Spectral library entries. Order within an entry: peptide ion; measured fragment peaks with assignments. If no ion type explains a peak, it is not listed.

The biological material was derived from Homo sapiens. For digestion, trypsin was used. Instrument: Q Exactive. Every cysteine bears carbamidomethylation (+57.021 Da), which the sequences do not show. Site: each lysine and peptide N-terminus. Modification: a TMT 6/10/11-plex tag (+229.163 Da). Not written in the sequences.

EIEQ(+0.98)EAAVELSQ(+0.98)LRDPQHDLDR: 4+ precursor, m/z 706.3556
* (110.071, 0.41) = Imm-H
* (175.118, 0.84) = y1
* (201.123, 0.26) = internal LS
* (217.081, 0.19) = internal SQ(+0.98)
* (229.117, 0.23) = internal VE
* (230.169, 0.72) = cleaved tag
* (241.081, 0.31) = internal EQ(+0.98)-H2O
* (259.091, 0.24) = internal EQ(+0.98)
* (359.212, 0.53) = b1
* (403.229, 0.39) = y3
* (472.296, 0.57) = b2
* (601.336, 0.99) = b3
* (632.822, 0.30) = y10(2+)
* (655.312, 0.19) = y5
* (702.388, 0.27) = a4
* (730.380, 0.93) = b4
* (740.858, 0.24) = y12(2+)
* (797.399, 0.29) = y13(2+)
* (859.421, 1.00) = b5
* (861.920, 0.21) = y14(2+)
* (880.424, 0.97) = y7
* (930.455, 0.59) = b6
* (1001.497, 0.39) = b7
Match probability: 98%

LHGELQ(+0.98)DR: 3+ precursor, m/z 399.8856
* (110.071, 1.00) = Imm-H
* (112.087, 0.05) = Imm-R-NH3
* (158.092, 0.11) = y1-NH3
* (159.076, 0.04) = internal GE-CO
* (175.119, 0.36) = y1
* (187.071, 0.05) = internal GE
* (215.139, 0.05) = internal EL-CO
* (230.170, 0.66) = cleaved tag
* (240.660, 0.34) = b2(2+)
* (243.133, 0.04) = internal EL
* (269.170, 0.07) = b3(2+)
* (273.119, 0.07) = y2-NH3
* (290.145, 0.15) = y2
* (315.259, 0.29) = a1
* (333.691, 0.05) = b4(2+)
* (343.253, 0.49) = b1
* (419.187, 0.12) = y3
* (480.312, 0.05) = b2
* (532.271, 0.11) = y4
* (537.334, 0.06) = b3
* (661.312, 0.03) = y5
* (666.376, 0.04) = b4
* (718.335, 0.09) = y6
Match probability: 99%